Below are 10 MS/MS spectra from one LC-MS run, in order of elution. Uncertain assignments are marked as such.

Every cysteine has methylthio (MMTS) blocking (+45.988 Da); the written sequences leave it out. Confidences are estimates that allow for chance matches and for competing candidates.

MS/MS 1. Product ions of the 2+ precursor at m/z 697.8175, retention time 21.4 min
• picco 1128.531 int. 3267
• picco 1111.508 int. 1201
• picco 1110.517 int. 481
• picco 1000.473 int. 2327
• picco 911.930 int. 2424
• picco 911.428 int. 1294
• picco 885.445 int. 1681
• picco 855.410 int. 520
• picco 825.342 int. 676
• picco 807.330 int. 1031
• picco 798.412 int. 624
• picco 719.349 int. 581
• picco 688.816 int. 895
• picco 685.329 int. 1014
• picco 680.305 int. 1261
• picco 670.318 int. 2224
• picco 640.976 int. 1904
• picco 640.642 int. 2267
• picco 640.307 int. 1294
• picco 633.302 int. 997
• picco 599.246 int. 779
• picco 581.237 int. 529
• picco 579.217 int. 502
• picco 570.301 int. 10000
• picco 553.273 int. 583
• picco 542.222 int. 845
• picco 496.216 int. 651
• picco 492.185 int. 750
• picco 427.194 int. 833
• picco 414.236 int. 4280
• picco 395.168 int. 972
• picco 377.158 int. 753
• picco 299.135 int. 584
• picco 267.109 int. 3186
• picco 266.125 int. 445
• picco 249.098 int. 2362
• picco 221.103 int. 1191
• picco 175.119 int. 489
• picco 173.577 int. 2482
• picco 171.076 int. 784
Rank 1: EHQDSLDPNSPR, secure, 99%
Modified residues: none
Molecular formula: C56H87N19O23
Matched intensity: 57%
Backbone bonds with an ion: 8 of 11
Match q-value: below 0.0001
Protein match: Cytochrome P450 2F2 (Cyp2f2, P33267)
Location: 251-262
Measured neutral mass: 1393.620 Da
What each peak is:
570.301: y5
1128.531: y10
267.109: b2
249.098: b2-H2O
1000.473: y9
885.445: y8
1111.508: y10-NH3
807.330: b7-H2O
685.329: y6
633.302: y11²⁺
395.168: b3
688.816: parent-H2O²⁺
377.158: b3-H2O
492.185: b4-H2O
825.342: b7
798.412: y7
299.135: internal PNS
553.273: y5-NH3
579.217: b5-H2O
175.119: y1
1110.517: y10-H2O
266.125: internal HQ

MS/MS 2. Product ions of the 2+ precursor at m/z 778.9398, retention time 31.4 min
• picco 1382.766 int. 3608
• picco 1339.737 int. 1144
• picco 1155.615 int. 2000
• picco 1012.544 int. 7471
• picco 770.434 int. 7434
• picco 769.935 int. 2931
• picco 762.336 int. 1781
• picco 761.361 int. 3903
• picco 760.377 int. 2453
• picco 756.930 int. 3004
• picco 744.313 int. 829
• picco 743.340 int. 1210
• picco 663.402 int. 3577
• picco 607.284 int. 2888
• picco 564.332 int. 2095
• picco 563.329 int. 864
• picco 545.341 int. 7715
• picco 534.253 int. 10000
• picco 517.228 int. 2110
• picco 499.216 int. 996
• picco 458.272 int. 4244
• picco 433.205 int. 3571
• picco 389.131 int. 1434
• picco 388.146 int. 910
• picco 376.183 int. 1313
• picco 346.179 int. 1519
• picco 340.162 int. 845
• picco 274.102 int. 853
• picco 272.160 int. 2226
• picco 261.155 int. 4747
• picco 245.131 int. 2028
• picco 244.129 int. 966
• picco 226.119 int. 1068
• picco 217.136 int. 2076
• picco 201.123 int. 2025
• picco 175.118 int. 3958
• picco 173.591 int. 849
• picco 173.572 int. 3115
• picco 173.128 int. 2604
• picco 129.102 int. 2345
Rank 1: TVAIAADRVDKIER, probable, 90%
Modified residues: none
Molecular formula: C66H117N21O22
Matched intensity: 44%
Backbone bonds with an ion: 5 of 13
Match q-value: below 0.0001
Measured neutral mass: 1555.865 Da
What each peak is:
545.341: y4
1012.544: b10
770.434: parent-NH3²⁺
458.272: y7²⁺
175.118: y1
1382.766: b13
769.935: parent-H2O²⁺
173.128: a2
272.160: b3
201.123: b2
1155.615: y10-NH3
1339.737: y12-NH3
244.129: internal DK

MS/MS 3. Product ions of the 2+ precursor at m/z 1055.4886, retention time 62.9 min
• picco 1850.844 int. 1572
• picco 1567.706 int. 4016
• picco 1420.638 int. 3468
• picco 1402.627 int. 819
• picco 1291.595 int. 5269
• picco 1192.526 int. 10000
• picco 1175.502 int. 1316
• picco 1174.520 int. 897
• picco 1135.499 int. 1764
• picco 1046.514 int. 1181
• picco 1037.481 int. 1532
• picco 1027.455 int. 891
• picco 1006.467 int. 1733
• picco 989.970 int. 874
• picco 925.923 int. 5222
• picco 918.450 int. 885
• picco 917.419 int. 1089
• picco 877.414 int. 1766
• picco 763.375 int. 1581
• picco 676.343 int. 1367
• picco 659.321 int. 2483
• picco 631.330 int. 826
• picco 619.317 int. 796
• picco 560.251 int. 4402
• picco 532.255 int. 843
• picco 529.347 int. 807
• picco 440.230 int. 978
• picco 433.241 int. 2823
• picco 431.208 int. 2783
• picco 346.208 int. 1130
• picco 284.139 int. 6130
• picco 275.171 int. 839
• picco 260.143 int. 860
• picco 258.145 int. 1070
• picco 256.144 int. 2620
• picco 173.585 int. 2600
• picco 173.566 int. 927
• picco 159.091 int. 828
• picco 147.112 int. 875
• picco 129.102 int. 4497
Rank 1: MKPWFEVGEENSGWSAQK, secure, 99%
Modified residues: none
Molecular formula: C95H136N24O29S
Matched intensity: 86%
Backbone bonds with an ion: 16 of 17
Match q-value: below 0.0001
Protein match: General vesicular transport factor p115 (Uso1, Q9Z1Z0)
Location: 259-276
Measured neutral mass: 2108.963 Da
What each peak is:
1192.526: y11
284.139: internal PW
1291.595: y12
925.923: y16²⁺
129.102: y1-H2O
560.251: internal PWFE
1567.706: y14
1420.638: y13
433.241: y4
431.208: internal PWF
256.144: internal PW-CO
659.321: y6-NH3
877.414: y8
1135.499: y10
1006.467: y9
763.375: y7
1850.844: y16
676.343: y6
1175.502: y11-NH3
346.208: y3
258.145: y2-NH3
1174.520: y11-H2O
918.450: b7
147.112: y1
989.970: y17²⁺
260.143: b2
275.171: y2
159.091: immonium W
1402.627: y13-H2O
619.317: y5

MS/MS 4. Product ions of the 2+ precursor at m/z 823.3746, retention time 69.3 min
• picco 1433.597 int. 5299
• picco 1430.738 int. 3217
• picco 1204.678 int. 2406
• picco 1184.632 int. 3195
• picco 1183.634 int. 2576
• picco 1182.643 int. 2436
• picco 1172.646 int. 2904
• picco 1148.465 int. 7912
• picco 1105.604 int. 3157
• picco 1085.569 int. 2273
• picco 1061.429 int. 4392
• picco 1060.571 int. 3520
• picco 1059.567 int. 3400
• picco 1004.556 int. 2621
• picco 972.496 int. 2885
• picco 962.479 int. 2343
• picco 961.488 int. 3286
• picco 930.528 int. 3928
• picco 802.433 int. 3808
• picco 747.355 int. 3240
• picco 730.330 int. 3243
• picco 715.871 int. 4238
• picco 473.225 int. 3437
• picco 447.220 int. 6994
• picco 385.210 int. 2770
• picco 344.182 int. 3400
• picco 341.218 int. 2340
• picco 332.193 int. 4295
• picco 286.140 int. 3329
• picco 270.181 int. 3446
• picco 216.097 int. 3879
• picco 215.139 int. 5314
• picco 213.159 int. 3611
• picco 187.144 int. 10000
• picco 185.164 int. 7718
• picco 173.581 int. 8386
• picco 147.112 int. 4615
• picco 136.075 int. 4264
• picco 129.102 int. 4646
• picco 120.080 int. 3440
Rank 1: VLGDLSSEDGCTYLK, secure, 99%
Modified residues: only the fixed ones
Molecular formula: C69H112N16O26S2
Matched intensity: 34%
Backbone bonds with an ion: 7 of 14
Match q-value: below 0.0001
Protein match: Methylcrotonoyl-CoA carboxylase subunit alpha, mitochondrial (Mccc1, Q99MR8)
Location: 581-595
Measured neutral mass: 1644.735 Da
What each peak is:
1148.465: y10
185.164: a2
1433.597: y13
129.102: y1-H2O
147.112: y1
1061.429: y9
136.075: immonium Y
213.159: b2
270.181: b3
286.140: internal LGD
730.330: y6
385.210: b4

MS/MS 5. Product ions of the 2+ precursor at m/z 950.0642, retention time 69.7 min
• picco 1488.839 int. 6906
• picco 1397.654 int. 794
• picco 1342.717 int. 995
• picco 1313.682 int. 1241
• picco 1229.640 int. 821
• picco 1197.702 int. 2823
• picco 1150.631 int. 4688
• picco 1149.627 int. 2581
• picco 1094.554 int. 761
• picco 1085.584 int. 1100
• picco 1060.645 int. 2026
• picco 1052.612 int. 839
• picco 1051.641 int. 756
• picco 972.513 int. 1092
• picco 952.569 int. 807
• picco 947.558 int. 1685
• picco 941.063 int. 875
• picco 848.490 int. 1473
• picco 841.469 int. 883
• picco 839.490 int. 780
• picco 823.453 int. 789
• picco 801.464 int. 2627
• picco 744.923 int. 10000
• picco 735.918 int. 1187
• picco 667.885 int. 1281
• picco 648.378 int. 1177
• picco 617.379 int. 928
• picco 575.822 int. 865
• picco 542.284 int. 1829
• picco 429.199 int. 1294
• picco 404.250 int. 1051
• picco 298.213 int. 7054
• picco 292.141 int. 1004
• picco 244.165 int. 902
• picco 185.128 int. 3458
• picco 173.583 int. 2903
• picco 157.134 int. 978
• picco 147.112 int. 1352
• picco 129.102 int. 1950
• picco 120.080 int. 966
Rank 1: ALLLPGHHLVTVMLSGIK, secure, 99%
Modified residues: none
Molecular formula: C88H151N23O21S
Matched intensity: 71%
Backbone bonds with an ion: 11 of 17
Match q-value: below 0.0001
Protein match: Staphylococcal nuclease domain-containing protein 1 (Snd1, Q78PY7)
Location: 210-227
Measured neutral mass: 1898.114 Da
What each peak is:
744.923: y14²⁺
298.213: b3
1488.839: y14
185.128: b2
1197.702: y11
801.464: y15²⁺
1060.645: y10
129.102: y1-H2O
542.284: internal PGHHL
947.558: y9
848.490: y8
147.112: y1
429.199: internal PGHH
667.885: y12²⁺
735.918: y14-H2O²⁺
648.378: y6
404.250: y4
292.141: internal PGH
157.134: a2
617.379: b12-H2O²⁺
941.063: parent-H2O²⁺
952.569: b9
839.490: b8
1051.641: b10

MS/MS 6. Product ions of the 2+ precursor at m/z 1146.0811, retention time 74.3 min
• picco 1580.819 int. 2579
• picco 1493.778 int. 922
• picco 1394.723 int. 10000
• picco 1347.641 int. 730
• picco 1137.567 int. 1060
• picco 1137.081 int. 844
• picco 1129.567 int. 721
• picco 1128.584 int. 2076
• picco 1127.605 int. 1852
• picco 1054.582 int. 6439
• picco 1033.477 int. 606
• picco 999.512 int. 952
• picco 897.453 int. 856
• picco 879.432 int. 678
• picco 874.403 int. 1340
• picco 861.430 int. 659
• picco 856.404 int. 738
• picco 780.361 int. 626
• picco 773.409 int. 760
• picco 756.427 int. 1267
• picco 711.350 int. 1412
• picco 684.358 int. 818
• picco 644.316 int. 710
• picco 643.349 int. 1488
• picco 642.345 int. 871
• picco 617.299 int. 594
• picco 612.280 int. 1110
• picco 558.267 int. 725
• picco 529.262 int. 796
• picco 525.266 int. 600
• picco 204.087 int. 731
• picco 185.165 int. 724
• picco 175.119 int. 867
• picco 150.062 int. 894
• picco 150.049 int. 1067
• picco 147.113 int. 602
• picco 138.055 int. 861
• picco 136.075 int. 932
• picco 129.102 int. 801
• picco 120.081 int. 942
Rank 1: WAEGPAVSVPQDPALQAGGWVR, probable, 90%
Modified residues: none
Molecular formula: C104H155N29O30
Matched intensity: 52%
Backbone bonds with an ion: 7 of 21
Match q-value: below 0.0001
Protein match: DENN domain-containing protein 11 (Dennd11, Q3UHG7)
Location: 13-34
Measured neutral mass: 2290.148 Da
What each peak is:
1394.723: y13
1054.582: y10
1580.819: y15
711.350: b7
612.280: b6
1137.567: parent-NH3²⁺
1493.778: y14
175.119: y1
897.453: b9
1137.081: parent-H2O²⁺
773.409: y7
879.432: b9-H2O

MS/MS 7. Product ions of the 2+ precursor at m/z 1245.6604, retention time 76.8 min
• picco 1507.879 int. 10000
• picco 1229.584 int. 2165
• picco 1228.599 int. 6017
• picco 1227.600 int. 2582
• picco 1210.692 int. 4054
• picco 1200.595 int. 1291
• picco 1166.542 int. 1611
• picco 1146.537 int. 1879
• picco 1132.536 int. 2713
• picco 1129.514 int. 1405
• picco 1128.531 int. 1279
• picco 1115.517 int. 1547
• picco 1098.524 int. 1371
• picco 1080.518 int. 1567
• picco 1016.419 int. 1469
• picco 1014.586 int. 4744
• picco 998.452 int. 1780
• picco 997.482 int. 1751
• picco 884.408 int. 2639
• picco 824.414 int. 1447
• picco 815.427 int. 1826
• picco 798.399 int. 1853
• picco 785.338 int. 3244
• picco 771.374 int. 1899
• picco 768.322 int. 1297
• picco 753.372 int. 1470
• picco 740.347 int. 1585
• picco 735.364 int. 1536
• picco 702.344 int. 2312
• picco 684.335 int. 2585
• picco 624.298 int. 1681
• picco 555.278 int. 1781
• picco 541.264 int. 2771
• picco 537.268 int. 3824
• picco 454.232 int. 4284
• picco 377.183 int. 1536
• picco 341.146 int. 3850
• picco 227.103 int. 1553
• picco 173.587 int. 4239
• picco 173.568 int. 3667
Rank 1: TFQYQDSLPSLPVPALEESLKK, uncertain, 60%
Measured neutral mass: 2489.306 Da
What each peak is:
1507.879: y14
1014.586: y9
377.183: b3

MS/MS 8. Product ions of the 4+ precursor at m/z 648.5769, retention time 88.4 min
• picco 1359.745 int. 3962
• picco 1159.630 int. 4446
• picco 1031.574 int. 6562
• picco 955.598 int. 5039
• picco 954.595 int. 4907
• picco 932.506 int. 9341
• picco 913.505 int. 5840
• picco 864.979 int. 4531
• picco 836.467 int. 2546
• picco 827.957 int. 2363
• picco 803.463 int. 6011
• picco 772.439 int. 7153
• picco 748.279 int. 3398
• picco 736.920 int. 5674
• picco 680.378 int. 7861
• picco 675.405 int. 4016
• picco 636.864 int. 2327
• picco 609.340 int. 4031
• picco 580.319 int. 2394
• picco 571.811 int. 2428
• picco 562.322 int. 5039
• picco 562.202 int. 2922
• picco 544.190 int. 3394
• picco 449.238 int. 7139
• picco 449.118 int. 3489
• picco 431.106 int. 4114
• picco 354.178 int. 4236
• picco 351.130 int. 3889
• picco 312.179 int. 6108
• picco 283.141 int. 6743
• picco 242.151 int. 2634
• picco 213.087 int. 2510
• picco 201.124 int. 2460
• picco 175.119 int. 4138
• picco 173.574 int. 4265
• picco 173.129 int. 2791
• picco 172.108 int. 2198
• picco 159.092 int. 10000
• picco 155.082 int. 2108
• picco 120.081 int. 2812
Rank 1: ETCSLWPGQALSLQVEQLLHHR, secure, 99%
Modified residues: only the fixed ones
Molecular formula: C113H179N33O33S2
Matched intensity: 83%
Backbone bonds with an ion: 16 of 21
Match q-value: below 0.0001
Protein match: Spermidine synthase (Srm, Q64674)
Location: 23-44
Measured neutral mass: 2590.278 Da
What each peak is:
159.092: immonium W
932.506: y7
680.378: y11²⁺
772.439: y13²⁺
449.238: y3
283.141: internal PGQ
1031.574: y8
312.179: y2
803.463: y6
913.505: y16²⁺
736.920: y12²⁺
562.322: y4
864.979: y15²⁺
1159.630: y9
354.178: internal PGQA
175.119: y1
609.340: y16³⁺
675.405: y5
1359.745: y11
449.118: b4-H2O
748.279: b6-H2O
562.202: b5-H2O
173.129: internal SL-CO
242.151: internal LQ
836.467: y14²⁺
213.087: b2-H2O
201.124: internal SL
571.811: y9-NH3²⁺
580.319: y9²⁺
827.957: y14-NH3²⁺
636.864: y10²⁺
155.082: internal PG

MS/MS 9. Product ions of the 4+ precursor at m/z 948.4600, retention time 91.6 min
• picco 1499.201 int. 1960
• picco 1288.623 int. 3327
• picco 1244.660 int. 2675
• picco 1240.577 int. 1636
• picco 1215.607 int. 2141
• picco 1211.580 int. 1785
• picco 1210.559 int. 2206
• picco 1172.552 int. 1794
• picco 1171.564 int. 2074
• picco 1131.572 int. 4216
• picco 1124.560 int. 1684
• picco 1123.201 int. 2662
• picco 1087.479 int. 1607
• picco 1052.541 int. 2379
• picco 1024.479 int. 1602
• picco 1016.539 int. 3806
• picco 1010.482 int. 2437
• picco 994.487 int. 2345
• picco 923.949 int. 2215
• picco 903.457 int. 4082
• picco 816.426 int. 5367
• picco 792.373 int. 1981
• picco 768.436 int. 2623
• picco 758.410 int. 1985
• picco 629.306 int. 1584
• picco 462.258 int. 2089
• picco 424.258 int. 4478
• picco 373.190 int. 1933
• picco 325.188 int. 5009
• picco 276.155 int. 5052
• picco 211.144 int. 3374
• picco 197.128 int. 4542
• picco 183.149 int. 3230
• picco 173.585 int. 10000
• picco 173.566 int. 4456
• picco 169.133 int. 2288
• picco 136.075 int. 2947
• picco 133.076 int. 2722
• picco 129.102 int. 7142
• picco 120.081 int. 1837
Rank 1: VPLNPFQANAYPHGFVDCSSIDKLDLSPWASVKE, probable, 90%
Modified residues: only the fixed ones
Molecular formula: C172H256N42O51S2
Matched intensity: 60%
Backbone bonds with an ion: 12 of 33
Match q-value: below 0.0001
Protein match: Lactoperoxidase (Lpo, Q5SW46)
Location: 677-710
Measured neutral mass: 3789.811 Da
What each peak is:
816.426: y7
276.155: y2
325.188: internal PLN
197.128: b2
424.258: b4
1131.572: y10
903.457: y8
1016.539: y9
211.144: internal PL
1288.623: y23²⁺
183.149: internal PL-CO
136.075: immonium Y
1244.660: y11
1123.201: y30³⁺
1052.541: b10
169.133: a2
1215.607: b11
462.258: y4
1171.564: y21²⁺
373.190: internal PFQ
120.081: immonium F
1172.552: b32³⁺
1087.479: b20-NH3²⁺
629.306: internal PFQANA

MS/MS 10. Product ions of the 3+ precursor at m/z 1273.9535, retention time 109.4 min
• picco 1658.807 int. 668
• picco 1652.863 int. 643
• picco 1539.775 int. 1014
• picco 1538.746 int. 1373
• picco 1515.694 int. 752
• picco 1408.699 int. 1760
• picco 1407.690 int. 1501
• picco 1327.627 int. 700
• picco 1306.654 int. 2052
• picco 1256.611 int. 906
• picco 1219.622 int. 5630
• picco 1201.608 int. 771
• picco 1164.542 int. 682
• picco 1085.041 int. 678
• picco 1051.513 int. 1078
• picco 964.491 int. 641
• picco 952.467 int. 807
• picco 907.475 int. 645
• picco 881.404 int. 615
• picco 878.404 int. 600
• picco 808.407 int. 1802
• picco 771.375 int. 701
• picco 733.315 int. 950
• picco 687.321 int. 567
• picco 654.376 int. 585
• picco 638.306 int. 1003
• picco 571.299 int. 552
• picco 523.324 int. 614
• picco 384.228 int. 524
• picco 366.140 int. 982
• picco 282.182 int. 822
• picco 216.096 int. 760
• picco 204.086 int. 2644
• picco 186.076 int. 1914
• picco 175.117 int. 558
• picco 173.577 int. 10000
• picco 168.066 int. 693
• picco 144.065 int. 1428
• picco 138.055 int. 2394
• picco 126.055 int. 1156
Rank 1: SQAPEGYFGNIYSTPLALQMLMTSPASGVGLGTACIK, probable, 90%
Modified residues: only the fixed ones
Molecular formula: C168H267N41O52S4
Matched intensity: 42%
Backbone bonds with an ion: 13 of 36
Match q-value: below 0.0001
Protein match: Transcobalamin-2 (Tcn2, O88968)
Location: 236-272
Measured neutral mass: 3818.839 Da
What each peak is:
1219.622: y13
1306.654: y14
808.407: y8
1408.699: y15 M+1
1407.690: y15
1538.746: y16
1051.513: y11
638.306: y6
733.315: b7
282.182: internal PLA
1201.608: y13-H2O
216.096: b2
1515.694: b14
1164.542: b11
907.475: y9
964.491: y10
523.324: internal PLALQ

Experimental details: Biological source: Mus musculus. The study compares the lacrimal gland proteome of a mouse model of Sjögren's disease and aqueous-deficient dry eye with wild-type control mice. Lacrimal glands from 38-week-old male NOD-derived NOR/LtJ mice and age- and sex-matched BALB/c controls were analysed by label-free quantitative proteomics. Sample details: material: lacrimal gland; strain: BALB/c; health: healthy control; time: 38 weeks of age; extract: urea lysate, S-Trap tryptic digest. Protease: trypsin. The instrument was Orbitrap Fusion ETD, and the fragmentation method was HCD.